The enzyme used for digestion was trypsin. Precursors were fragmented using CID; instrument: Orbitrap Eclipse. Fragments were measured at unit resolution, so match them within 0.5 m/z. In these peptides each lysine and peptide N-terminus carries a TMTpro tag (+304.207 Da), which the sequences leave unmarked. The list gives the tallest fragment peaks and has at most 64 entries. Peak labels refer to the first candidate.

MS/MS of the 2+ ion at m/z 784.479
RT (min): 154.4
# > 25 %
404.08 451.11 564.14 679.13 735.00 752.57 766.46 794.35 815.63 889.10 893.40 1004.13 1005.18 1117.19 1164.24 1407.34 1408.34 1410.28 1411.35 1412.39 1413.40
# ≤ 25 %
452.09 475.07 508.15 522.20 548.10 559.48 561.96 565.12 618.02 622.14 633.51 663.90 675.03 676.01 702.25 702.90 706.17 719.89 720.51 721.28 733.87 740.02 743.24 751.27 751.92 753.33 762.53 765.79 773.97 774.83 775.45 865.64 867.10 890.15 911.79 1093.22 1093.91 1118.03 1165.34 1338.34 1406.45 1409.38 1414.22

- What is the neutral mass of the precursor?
  1566.943 Da [(m/z − 1.00728) × 2].

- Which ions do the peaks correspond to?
  451.11 (y1) | 564.14 (y2) | 679.13 (y3) | 794.35 (y4) | 893.40 (y5) | 1093.22 (y7) | 1164.24 (y8) | 404.08 (b1) | 475.07 (b2) | 561.96 (b3) | 675.03 (b4) | 889.10 (b6) | 1004.13 (b7) | 1117.19 (b8) | 775.45 (p-H2O²⁺) | 452.09 (y1 M+1) | 565.12 (y2 M+1) | 676.01 (b4 M+1) | 890.15 (b6 M+1) | 1005.18 (b7 M+1) | 1118.03 (b8 M+1) | 1165.34 (y8 M+1)

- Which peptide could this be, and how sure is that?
  VASLVDDIK
Chance of being right: 0.99

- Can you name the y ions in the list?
  y1, y2, y3, y4, y5, y7 and y8.

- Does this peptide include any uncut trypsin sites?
  None were missed.

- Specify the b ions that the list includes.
  b1, b2, b3, b4, b6, b7 and b8.